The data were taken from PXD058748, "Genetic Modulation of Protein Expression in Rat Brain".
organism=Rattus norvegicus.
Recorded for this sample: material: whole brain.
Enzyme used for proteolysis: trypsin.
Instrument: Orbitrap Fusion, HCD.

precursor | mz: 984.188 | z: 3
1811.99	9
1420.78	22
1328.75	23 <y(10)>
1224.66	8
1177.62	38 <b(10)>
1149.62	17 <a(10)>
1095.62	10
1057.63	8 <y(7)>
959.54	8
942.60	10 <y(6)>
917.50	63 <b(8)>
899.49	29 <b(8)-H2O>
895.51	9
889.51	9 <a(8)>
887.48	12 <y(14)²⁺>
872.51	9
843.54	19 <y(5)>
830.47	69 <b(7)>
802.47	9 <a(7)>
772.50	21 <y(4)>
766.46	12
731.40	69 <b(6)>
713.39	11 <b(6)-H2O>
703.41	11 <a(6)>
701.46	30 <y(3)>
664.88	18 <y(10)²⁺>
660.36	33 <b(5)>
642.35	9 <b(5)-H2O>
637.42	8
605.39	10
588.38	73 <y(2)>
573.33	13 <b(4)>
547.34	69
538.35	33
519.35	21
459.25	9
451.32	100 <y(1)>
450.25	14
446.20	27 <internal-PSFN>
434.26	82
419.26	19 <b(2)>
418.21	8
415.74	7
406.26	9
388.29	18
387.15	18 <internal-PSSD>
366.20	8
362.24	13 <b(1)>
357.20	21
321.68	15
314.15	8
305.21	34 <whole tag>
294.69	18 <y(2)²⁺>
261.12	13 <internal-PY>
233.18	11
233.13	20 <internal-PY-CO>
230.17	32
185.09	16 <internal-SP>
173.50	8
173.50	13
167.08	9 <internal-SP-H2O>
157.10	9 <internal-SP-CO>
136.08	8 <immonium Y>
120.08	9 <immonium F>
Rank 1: (tmtpro)-GGPGSAVSPYPSFNPSSDVAALHK(tmtpro)
Reliability: 0.99
PTMs: a TMTpro tag on the N-terminus and a TMTpro tag on K24 | Monoisotopic mass: 2949.5482 Da | Cleavages seen: 16 of 23 | Protein match: Annexin A1 (Anxa1, P07150) | Position in protein: 30-53 | Taxon: Rattus norvegicus | Neutral mass: 2949.542 Da | Residues whose order the peaks leave open: P3-G4, P9-Y10, P11-N14, P15-S17